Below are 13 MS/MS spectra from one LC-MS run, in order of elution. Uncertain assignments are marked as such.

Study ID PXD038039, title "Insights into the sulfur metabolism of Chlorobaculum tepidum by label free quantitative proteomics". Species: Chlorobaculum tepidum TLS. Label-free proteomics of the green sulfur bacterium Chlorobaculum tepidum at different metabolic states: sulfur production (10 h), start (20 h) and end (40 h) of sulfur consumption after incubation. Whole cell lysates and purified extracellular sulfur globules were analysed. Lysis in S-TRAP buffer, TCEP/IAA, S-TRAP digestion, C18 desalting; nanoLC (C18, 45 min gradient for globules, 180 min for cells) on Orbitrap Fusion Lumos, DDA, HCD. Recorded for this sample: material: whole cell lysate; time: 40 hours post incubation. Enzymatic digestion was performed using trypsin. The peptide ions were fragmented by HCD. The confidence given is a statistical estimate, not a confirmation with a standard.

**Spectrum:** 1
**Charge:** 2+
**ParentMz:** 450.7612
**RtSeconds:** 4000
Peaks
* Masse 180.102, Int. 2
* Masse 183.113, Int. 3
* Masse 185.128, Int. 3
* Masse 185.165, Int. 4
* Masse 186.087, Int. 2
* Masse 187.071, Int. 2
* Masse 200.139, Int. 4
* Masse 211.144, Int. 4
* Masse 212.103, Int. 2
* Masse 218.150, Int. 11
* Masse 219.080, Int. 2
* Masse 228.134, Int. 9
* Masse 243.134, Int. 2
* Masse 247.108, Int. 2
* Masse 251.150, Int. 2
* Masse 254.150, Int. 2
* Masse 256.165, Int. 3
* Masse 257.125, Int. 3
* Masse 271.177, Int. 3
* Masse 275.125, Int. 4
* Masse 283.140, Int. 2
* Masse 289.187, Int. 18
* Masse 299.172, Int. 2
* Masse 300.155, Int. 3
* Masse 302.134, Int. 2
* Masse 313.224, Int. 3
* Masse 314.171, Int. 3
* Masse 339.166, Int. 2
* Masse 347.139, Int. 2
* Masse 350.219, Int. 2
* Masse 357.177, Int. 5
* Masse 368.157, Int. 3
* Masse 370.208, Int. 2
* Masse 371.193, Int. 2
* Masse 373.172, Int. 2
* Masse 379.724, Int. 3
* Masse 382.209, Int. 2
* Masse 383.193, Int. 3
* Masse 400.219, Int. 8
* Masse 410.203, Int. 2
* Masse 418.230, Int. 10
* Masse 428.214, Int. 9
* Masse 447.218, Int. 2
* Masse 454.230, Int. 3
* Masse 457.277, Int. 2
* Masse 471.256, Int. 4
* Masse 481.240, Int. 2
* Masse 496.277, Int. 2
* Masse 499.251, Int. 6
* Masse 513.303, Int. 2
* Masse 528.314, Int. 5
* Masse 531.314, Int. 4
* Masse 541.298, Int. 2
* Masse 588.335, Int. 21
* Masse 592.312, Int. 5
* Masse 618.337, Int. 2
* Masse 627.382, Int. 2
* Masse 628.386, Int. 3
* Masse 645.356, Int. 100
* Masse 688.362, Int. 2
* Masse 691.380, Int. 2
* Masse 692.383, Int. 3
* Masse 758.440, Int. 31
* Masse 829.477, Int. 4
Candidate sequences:
  AALGGLEAAK - 99%
Peak annotations: 218.150: y2, 289.187: y3, 418.230: y4, 531.314: y5, 588.335: y6, 645.356: y7, 758.440: y8, 379.724: y8^2, 829.477: y9, 256.165: b3, 370.208: b5, 200.139: y2-18, 271.177: y3-18, 400.219: y4-18, 513.303: y5-18, 185.128: int AL, 228.134: int LGG, 243.134: int LE, 299.172: int ALGG, 300.155: int GLE, 314.171: int LEA, 357.177: int GGLE, 371.193: int GLEA

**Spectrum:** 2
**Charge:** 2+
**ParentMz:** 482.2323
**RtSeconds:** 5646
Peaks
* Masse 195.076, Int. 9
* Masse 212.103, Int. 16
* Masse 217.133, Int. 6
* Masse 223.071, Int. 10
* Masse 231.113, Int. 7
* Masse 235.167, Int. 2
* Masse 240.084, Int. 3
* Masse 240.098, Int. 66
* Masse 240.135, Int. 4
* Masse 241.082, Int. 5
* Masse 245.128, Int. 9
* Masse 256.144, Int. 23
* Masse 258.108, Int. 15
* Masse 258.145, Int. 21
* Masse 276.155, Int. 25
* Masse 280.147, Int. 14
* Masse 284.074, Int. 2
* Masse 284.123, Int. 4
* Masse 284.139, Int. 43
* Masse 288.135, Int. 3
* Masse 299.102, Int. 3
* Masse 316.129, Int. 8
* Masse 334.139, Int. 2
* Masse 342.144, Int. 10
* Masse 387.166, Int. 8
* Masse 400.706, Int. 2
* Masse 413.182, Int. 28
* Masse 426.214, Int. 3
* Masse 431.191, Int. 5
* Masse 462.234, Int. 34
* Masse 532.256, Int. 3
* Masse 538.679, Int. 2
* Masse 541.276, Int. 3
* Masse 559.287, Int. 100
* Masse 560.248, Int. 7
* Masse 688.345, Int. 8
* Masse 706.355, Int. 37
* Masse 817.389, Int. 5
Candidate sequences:
  EQFPWEK - 98%
Peak annotations: 276.155: y2, 462.234: y3, 559.287: y4, 280.147: y4^2, 706.355: y5, 258.108: b2, 258.145: y2-18, 541.276: y4-18, 688.345: y5-18, 817.389: y6-17, 240.098: b2-18, 241.082: b2-17, 387.166: b3-18, 217.133: int FP-28, 245.128: int FP, 256.144: int PW-28, 284.139: int PW, 288.135: int WE-28, 316.129: int WE, 413.182: int PWE, 560.248: int FPWE

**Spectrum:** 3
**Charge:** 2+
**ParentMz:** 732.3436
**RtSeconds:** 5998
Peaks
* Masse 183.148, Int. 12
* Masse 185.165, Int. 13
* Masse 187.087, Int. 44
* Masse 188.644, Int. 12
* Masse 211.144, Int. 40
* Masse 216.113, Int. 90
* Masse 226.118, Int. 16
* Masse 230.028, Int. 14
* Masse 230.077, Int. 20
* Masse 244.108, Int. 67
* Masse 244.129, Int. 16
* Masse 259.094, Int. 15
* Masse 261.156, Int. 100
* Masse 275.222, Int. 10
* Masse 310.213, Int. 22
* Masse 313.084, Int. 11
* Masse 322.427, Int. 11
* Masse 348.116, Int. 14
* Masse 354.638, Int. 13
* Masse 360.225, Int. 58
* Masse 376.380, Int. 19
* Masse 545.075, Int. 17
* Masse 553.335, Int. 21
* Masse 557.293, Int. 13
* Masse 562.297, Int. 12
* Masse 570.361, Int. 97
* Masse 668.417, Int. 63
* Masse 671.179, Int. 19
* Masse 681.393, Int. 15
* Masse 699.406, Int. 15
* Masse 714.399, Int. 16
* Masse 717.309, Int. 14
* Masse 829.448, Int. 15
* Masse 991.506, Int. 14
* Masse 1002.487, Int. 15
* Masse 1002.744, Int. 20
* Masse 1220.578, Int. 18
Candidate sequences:
  GWNDYEEPLVNK - 99%
Peak annotations: 261.156: y2, 360.225: y3, 570.361: y5, 699.406: y6, 991.506: y8, 1220.578: y10, 244.108: b2, 244.129: y2-17, 553.335: y5-17, 681.393: y6-18, 216.113: a2, 183.148: int PL-28, 211.144: int PL, 230.077: int ND, 259.094: int EE, 310.213: int PLV

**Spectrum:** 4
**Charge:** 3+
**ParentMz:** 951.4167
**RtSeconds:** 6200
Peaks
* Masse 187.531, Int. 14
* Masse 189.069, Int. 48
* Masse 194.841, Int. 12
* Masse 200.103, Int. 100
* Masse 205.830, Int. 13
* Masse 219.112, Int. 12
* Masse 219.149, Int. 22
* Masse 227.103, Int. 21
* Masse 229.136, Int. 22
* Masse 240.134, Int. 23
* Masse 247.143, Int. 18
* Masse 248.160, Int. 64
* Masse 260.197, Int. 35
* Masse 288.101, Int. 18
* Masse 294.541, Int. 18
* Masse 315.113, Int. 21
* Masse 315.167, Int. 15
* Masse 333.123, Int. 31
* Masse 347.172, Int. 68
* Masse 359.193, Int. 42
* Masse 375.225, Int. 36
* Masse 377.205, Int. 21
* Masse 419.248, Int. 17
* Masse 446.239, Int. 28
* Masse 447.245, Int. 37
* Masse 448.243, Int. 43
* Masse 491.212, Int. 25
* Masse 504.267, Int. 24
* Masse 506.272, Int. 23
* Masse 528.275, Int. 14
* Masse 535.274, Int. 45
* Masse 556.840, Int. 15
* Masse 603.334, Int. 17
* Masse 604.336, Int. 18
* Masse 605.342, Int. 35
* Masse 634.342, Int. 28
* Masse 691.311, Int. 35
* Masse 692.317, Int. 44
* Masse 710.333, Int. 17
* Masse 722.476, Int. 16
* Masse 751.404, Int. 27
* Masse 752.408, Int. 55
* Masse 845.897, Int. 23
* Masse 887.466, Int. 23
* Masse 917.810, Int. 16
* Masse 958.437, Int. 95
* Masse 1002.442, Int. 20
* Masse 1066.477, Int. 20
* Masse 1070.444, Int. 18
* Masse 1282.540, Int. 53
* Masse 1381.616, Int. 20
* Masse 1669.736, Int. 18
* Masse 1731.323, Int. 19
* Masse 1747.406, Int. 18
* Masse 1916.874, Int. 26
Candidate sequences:
  GMGSLGAM[Oxidation]SEPEGSSDRYFQDVSAETK - 90%
Peak annotations: 248.160: y2, 377.205: y3, 448.243: y4, 535.274: y5, 634.342: y6, 958.437: y17^2, 1066.477: y19^2, 189.069: b2, 333.123: b4, 359.193: y3-18, 315.113: b4-18, 315.167: int GSLG

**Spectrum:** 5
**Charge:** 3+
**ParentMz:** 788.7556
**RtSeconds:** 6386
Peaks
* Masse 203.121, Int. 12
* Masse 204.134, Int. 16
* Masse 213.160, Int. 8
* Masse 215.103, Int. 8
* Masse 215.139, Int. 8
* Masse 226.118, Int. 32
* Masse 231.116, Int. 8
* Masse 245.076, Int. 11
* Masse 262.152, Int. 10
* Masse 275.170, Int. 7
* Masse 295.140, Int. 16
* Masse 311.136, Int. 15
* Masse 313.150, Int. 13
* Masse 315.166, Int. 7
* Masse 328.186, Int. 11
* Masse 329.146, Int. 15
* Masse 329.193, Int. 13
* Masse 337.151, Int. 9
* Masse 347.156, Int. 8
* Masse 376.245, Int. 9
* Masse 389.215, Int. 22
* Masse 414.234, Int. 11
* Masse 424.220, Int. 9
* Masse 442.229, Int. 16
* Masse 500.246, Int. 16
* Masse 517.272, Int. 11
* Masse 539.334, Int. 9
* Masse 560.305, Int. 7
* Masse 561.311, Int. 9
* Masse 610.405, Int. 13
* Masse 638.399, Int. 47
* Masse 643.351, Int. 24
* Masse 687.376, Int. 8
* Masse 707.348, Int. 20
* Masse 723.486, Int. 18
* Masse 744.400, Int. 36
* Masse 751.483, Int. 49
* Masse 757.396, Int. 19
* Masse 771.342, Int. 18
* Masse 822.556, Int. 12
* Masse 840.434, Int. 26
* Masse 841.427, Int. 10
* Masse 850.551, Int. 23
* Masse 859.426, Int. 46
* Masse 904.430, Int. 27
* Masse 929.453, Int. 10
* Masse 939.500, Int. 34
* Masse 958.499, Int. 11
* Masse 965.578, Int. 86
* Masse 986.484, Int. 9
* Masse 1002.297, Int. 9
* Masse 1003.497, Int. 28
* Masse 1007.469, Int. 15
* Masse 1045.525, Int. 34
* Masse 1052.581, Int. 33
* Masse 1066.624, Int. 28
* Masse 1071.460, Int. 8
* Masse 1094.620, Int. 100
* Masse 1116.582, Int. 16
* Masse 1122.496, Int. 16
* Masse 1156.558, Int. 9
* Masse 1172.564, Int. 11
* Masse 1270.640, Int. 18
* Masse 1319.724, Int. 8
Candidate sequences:
  ATRPIVIVDEPQSVDGGLQGQGK - 99%
Peak annotations: 204.134: y2, 389.215: y4, 517.272: y5, 687.376: y7, 744.400: y8, 859.426: y9, 958.499: y10, 1045.525: y11, 1270.640: y13, 329.193: b3, 539.334: b5, 638.399: b6, 751.483: b7, 376.245: b7^2, 850.551: b8, 965.578: b9, 1094.620: b10, 1319.724: b12, 315.166: y3-17, 500.246: y5-17, 1156.558: y12-17, 610.405: a6, 723.486: a7, 822.556: a8, 1066.624: a10, 213.160: int IV, 215.103: int VD, 226.118: int PQ, 245.076: int DE, 295.140: int PQS-18, 313.150: int PQS, 328.186: int IVD, 329.146: int VDGG

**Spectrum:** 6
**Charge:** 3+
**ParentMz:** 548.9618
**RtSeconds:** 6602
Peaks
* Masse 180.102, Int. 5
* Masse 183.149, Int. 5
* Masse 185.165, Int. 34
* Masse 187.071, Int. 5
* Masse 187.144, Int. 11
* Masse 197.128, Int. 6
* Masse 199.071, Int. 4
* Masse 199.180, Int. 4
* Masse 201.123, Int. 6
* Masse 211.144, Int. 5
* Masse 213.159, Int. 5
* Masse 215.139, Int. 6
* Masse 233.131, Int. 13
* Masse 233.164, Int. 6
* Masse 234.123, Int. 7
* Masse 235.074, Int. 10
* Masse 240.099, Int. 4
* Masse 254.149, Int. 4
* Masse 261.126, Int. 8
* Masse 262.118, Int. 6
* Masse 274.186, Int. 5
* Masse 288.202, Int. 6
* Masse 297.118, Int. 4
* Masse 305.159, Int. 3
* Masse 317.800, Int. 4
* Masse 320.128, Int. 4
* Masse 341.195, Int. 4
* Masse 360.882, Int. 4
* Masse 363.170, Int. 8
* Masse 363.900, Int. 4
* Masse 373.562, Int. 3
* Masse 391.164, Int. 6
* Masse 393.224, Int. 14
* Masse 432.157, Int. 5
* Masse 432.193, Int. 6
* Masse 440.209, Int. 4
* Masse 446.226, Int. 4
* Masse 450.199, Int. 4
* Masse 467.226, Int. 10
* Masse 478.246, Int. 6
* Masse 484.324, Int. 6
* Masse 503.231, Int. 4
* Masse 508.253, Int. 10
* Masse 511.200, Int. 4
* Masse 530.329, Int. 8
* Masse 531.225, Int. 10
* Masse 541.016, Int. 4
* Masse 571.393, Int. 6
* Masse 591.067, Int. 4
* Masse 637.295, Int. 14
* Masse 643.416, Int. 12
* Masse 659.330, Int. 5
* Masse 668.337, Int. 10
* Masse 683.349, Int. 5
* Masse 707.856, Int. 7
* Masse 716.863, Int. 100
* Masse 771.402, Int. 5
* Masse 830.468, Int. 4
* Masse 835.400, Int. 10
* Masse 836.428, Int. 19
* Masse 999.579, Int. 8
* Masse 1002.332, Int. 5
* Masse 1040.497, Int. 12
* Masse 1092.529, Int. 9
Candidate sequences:
  LVPSRPGTSLEDAFR - 90%
Peak annotations: 393.224: y3, 508.253: y4, 637.295: y5, 1092.529: y10, 668.337: y12^2, 716.863: y13^2, 478.246: y13^3, 213.159: b2, 305.159: y2-17, 659.330: y12-18^2, 707.856: y13-18^2, 185.165: a2, 341.195: int PSR

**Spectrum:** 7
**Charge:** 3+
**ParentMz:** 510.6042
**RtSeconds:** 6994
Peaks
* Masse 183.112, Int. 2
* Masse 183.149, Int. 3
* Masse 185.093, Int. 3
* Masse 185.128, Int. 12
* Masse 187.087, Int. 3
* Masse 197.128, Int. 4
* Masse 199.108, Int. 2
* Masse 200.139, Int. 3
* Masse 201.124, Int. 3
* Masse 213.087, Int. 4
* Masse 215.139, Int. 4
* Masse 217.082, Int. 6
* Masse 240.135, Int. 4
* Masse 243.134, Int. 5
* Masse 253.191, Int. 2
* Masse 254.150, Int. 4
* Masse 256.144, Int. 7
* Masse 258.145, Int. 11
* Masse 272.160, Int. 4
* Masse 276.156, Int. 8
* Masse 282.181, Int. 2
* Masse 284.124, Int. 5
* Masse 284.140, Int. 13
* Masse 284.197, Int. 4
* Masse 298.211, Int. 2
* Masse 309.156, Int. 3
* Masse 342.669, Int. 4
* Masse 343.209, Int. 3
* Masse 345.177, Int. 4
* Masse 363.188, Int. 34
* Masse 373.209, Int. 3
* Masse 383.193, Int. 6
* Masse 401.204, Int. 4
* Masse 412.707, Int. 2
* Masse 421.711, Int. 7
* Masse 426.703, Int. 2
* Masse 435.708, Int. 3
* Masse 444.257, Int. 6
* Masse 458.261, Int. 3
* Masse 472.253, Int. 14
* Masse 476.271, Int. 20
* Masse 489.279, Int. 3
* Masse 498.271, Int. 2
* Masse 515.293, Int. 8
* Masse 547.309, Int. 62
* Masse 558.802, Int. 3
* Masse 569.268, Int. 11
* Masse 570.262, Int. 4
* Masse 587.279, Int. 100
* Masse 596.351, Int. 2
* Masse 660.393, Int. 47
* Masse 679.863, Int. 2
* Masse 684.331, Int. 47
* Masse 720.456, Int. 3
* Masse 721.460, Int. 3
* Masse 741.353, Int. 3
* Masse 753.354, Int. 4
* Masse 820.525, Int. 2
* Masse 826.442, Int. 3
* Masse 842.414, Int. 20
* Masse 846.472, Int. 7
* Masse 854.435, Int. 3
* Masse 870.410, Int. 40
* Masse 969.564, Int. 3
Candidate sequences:
  RVSEDPWIALSEK - 99%
Peak annotations: 276.156: y2, 363.188: y3, 476.271: y4, 547.309: y5, 660.393: y6, 846.472: y7, 343.209: b3, 472.253: b4, 587.279: b5, 684.331: b6, 342.669: b6^2, 870.410: b7, 435.708: b7^2, 258.145: y2-18, 345.177: y3-18, 458.261: y4-18, 569.268: b5-18, 426.703: b7-18^2, 444.257: a4, 842.414: a7, 183.112: int LS-18, 185.093: int DP-28, 185.128: int IA, 201.124: int LS, 213.087: int DP, 217.082: int SE, 254.150: int ALS-18, 256.144: int PW-28, 272.160: int ALS, 284.140: int PW, 298.211: int IAL, 401.204: int ALSE

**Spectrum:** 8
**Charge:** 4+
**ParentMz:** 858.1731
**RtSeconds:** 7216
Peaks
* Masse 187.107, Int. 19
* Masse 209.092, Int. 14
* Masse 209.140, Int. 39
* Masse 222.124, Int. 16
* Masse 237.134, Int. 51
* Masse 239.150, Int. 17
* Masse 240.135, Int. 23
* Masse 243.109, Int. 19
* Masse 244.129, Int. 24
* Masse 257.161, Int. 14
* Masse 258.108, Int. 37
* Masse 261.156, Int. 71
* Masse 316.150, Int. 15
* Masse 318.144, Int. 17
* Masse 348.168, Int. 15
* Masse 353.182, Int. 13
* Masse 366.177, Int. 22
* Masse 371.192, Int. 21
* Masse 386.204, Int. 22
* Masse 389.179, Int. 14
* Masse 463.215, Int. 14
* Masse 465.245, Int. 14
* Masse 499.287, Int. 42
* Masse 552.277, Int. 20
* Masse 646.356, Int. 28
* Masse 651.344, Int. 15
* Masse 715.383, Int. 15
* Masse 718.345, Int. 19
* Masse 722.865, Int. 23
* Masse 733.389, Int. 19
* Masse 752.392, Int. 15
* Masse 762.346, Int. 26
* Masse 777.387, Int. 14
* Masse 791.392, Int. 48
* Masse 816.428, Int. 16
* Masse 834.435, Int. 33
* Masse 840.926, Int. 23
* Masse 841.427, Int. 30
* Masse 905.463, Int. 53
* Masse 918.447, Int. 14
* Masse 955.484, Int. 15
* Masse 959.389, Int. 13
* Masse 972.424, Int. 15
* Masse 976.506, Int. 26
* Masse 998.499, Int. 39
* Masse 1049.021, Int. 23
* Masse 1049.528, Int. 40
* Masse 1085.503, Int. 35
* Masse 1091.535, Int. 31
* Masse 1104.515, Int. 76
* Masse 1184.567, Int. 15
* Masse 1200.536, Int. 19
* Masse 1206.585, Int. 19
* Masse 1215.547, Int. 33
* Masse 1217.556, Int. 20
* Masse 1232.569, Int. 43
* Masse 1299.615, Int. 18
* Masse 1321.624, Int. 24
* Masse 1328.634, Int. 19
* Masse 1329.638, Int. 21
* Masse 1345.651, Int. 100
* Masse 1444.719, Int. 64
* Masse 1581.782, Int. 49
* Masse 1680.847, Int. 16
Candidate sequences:
  KQEIFSTAADNQTSVEVHVLQGERPMASDNK - 99%
Peak annotations: 261.156: y2, 463.215: y4, 762.346: y7, 918.447: y8, 1104.515: y10, 1232.569: y11, 1345.651: y12, 1444.719: y13, 722.865: y13^2, 1581.782: y14, 791.392: y14^2, 1680.847: y15, 840.926: y15^2, 998.499: y18^2, 1049.021: y19^2, 257.161: b2, 386.204: b3, 499.287: b4, 646.356: b5, 733.389: b6, 834.435: b7, 976.506: b9, 1091.535: b10, 244.129: y2-17, 1215.547: y11-17, 1328.634: y12-17, 239.150: b2-18, 240.135: b2-17, 715.383: b6-18, 816.428: b7-18, 187.107: int SV, 209.140: int VH-28, 237.134: int VH, 243.109: int NQ, 258.108: int QE, 316.150: int SVE, 348.168: int EVH-18, 353.182: int QEI-18, 366.177: int EVH, 371.192: int QEI, 465.245: int VEVH, 841.427: y15^2 iso1, 1049.528: y19^2 iso1, 1329.638: y12-17 iso1

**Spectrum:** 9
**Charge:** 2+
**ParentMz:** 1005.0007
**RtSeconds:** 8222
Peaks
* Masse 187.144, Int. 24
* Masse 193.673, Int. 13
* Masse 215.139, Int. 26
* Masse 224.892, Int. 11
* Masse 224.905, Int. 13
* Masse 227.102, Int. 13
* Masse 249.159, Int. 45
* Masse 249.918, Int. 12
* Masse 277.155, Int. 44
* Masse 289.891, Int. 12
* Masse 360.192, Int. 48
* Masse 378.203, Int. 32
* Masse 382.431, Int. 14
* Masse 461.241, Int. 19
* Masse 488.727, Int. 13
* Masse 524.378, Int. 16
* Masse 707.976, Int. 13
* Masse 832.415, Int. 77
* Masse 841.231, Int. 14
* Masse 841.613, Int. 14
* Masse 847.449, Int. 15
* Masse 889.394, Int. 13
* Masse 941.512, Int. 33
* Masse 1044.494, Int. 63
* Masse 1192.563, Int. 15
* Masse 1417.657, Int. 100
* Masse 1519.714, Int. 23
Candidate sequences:
  YLTITPEFPDGTQELER - 90%
Peak annotations: 832.415: y7, 1044.494: y9, 1417.657: y12, 277.155: b2, 378.203: b3, 360.192: b3-18, 249.159: a2, 187.144: int LT-28, 215.139: int LT, 227.102: int PE

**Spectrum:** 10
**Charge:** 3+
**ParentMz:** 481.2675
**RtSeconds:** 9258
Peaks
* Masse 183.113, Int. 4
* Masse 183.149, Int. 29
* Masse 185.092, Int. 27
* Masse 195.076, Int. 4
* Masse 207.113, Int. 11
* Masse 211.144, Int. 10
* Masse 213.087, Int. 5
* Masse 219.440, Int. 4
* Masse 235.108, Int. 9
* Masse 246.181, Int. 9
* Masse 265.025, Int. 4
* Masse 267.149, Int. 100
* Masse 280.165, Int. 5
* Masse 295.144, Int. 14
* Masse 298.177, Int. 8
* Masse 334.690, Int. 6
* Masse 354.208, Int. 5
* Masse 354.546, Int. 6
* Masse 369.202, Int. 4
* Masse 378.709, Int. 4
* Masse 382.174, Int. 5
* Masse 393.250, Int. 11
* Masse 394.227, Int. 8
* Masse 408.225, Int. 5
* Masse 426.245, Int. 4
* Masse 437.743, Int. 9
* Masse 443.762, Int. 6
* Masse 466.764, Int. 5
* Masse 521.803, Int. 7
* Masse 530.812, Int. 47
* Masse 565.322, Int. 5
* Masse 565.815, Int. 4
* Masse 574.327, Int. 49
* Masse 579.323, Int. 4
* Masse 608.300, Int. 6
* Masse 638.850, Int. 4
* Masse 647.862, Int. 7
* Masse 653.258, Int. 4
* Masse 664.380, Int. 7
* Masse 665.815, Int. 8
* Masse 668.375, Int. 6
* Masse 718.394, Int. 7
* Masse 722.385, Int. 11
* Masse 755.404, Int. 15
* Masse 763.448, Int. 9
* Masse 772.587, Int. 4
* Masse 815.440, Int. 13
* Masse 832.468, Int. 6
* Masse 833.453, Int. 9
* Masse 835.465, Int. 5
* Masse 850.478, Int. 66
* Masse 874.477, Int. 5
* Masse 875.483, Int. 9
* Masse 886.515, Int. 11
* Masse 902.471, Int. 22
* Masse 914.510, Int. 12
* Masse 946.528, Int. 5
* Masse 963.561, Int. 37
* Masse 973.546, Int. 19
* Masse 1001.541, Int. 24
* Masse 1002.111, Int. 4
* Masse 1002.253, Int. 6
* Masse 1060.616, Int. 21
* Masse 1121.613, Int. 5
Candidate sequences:
  FFSPLSVRDFVK - 99%
Peak annotations: 246.181: y2, 393.250: y3, 664.380: y5, 763.448: y6, 850.478: y7, 963.561: y8, 1060.616: y9, 530.812: y9^2, 354.208: y9^3, 574.327: y10^2, 647.862: y11^2, 295.144: b2, 382.174: b3, 832.468: y7-18, 833.453: y7-17, 946.528: y8-17, 521.803: y9-18^2, 565.322: y10-18^2, 565.815: y10-17^2, 638.850: y11-18^2, 267.149: a2, 183.149: int PL-28, 185.092: int SP, 207.113: int FS-28, 211.144: int PL, 235.108: int FS, 280.165: int SPL-18, 298.177: int SPL, 668.375: int PLSVRD, 354.546: y9^3 iso1

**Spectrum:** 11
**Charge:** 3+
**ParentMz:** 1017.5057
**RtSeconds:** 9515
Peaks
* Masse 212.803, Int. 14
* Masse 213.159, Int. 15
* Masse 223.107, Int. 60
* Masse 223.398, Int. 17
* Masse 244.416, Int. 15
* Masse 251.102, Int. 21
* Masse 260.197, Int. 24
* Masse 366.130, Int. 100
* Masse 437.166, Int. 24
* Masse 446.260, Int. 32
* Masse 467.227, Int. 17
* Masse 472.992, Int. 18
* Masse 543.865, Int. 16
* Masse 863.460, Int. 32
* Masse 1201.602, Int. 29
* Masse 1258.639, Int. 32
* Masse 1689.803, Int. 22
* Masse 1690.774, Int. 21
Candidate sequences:
  SYDVAISLGDALRPGSIGDANDAAQFGELK - 60%
  something else - 40%
Peak annotations: 260.197: y2, 446.260: y4, 863.460: y8, 1689.803: y17, 1201.602: y24^2, 251.102: b2, 366.130: b3, 223.107: a2

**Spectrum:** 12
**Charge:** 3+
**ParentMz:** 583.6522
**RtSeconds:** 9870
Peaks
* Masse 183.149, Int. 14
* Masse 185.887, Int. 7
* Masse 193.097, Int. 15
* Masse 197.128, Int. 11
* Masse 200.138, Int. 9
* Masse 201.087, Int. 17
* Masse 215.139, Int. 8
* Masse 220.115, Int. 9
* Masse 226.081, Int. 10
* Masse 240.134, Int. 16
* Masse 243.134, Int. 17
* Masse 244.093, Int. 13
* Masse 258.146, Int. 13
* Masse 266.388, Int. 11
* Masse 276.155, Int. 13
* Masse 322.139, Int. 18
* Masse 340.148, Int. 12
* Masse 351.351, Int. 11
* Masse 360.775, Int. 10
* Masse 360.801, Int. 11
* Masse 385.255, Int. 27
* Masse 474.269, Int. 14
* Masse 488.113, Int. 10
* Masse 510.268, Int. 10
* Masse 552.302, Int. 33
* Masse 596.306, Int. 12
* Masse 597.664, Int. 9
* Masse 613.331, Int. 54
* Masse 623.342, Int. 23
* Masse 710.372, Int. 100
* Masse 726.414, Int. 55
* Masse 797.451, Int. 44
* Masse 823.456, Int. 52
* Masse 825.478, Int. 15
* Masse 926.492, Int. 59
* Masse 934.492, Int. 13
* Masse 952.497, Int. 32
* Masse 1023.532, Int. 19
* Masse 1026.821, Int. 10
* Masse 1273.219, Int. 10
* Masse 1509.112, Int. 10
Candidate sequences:
  KLQNELAELSAYLEK - 99%
Peak annotations: 276.155: y2, 552.302: y4, 623.342: y5, 710.372: y6, 823.456: y7, 952.497: y8, 1023.532: y9, 613.331: b5, 726.414: b6, 797.451: b7, 926.492: b8, 258.146: y2-18, 934.492: y8-18, 596.306: b5-17, 201.087: int AE, 215.139: int EL-28, 226.081: int NE-18, 243.134: int EL, 244.093: int NE, 322.139: int SAY

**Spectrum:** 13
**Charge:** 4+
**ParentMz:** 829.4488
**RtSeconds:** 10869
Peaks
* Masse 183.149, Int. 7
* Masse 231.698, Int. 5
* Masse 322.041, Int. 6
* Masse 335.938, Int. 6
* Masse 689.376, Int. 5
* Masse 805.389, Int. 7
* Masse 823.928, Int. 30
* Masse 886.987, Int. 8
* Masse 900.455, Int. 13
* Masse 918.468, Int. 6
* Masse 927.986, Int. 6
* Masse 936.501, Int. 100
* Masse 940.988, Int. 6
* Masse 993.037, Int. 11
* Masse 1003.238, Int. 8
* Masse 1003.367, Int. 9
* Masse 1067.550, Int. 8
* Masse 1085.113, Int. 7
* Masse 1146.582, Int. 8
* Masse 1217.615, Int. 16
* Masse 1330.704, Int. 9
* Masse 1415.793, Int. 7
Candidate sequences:
  GFLRDELSVEALIPKPGDRLDLVSNELYR - 90%
Peak annotations: 689.376: y11^2, 823.928: y14^2, 936.501: y16^2, 993.037: y17^2, 1085.113: y19^2, 918.468: b8, 1146.582: b10, 1217.615: b11, 1330.704: b12, 927.986: y16-17^2, 900.455: b8-18